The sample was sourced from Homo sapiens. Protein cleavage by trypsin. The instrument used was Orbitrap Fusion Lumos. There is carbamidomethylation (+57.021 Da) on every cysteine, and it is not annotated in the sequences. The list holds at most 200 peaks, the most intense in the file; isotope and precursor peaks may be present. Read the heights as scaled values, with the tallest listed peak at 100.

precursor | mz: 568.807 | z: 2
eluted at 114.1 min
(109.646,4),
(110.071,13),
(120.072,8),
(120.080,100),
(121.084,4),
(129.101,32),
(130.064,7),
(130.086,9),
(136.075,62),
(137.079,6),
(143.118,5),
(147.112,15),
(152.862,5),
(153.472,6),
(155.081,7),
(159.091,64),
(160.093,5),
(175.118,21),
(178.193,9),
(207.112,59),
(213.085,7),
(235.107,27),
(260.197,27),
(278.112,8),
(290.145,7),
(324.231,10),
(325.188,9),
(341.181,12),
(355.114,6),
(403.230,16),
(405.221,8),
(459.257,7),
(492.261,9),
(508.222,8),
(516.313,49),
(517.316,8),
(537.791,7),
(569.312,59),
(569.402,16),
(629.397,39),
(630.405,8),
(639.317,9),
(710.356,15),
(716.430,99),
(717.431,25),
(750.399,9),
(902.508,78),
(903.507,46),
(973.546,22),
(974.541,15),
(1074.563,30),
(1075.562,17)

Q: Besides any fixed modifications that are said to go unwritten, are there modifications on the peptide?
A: The answer is no.

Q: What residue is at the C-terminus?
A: Arginine [R].

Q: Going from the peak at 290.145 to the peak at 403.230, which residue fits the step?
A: The distance between the peaks is 113.085, which fits the residue mass of leucine or isoleucine (L/I), 113.084.

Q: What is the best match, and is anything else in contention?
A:
* YAWSILLDR	very high, 99%

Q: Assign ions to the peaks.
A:
  136.075 Y immonium
  137.079 Y immonium isotope
  159.091 W immonium
  160.093 W immonium isotope
  175.118 y1
  207.112 a2
  235.107 b2
  290.145 y2
  403.230 y3
  508.222 b4
  516.313 y4
  517.316 y4 isotope
  629.397 y5
  630.405 y5 isotope
  716.430 y6
  717.431 y6 isotope
  902.508 y7
  903.507 y7 isotope
  973.546 y8
  974.541 y8 isotope

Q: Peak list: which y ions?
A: y1, y2, y3, y4, y5, y6, y7 and y8.

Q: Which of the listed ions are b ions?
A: b2 and b4.

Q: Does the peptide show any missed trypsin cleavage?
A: It has none.